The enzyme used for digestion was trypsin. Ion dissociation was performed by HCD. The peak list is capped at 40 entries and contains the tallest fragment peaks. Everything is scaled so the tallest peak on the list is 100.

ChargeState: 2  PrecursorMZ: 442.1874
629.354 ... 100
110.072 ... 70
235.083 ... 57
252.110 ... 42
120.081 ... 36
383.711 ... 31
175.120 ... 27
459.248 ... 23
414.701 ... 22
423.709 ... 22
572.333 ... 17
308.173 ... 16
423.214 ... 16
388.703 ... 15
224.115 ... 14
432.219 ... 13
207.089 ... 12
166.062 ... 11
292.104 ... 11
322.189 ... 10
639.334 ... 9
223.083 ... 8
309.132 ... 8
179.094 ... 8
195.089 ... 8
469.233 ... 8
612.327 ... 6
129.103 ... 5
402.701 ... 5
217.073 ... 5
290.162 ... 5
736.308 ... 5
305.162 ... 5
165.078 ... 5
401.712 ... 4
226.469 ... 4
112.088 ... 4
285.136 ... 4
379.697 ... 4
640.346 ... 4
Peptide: FDDTEEK, 60%
Ions assigned: [(120.081, "imm(F)"), (129.103, "y1-H2O"), (736.308, "y6")]
Apparently also in the isolation window: NHGIHFR, 2+, precursor 440.73. Ions: y1 175.120, b2 252.110, b3 309.132, y2 322.189, y3 459.248, y4 572.333, y5 629.354